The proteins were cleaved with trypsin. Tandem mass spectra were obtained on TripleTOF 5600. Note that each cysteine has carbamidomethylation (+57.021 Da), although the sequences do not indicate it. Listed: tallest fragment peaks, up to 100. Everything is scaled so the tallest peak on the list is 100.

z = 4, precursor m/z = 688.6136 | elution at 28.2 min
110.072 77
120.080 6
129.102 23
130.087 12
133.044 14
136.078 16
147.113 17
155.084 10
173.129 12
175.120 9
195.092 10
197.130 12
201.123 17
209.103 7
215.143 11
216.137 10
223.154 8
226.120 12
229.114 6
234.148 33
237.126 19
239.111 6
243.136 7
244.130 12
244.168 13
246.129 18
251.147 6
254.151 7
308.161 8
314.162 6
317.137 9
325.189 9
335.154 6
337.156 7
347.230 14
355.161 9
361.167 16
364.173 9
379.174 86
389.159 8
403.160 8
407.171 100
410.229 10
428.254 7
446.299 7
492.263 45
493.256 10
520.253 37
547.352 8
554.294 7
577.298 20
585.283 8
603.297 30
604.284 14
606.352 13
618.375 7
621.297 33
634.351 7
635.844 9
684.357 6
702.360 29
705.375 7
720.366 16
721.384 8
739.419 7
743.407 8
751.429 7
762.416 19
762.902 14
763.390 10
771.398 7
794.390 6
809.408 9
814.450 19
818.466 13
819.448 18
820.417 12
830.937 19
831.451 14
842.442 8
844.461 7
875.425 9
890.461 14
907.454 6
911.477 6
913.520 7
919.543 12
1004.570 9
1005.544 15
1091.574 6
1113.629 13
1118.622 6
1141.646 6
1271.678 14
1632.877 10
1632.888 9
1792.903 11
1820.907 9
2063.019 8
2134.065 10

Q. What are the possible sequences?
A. (pyro)-QGTHITVVAHSRPVGHCLEAATVLSK
Conf.: very strong
Also possible: none in contention

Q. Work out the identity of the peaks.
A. imm. H 110.07; y(1)-H2O 129.10; y(1)-NH3 130.09; imm. C(cam) 133.04; y(1) 147.11; int. TV-CO 173.13; int. PV 197.13; int. TV 201.12; int. AH 209.10; y(4)-NH3(2+) 215.14; y(2)-H2O 216.14; int. AAT-H2O 226.12; y(2) 234.15; int. LE 243.14; int. AAT 244.13; int. PVG 254.15; y(3) 347.23; a(4) 379.17; b(4)-H2O 389.16; b(4) 407.17; b(8)(2+) 410.23; y(4) 446.30; b(5) 520.25; y(5) 547.35; b(16)(3+) 554.29; b(6)-H2O 603.30; b(6)-NH3 604.28; y(6) 618.38; b(6) 621.30; b(12)(2+) 635.84; b(13)(2+) 684.36; b(7)-H2O 702.36; b(7) 720.37; b(15)(2+) 762.42; y(8) 818.47; b(8) 819.45; b(16)(2+) 830.94; b(9) 890.46; y(9)-H2O 913.52; y(10) 1091.57; a(17) 1792.90; b(17) 1820.91; b(19) 2063.02; b(20) 2134.07

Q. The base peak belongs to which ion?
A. m/z 407.171 = b(4); the first 4 residues (QGTH), charge 1+.

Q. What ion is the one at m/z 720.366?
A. The peak at m/z 720.366 belongs to b(7), i.e. the first 7 residues (QGTHITV), charge 1+.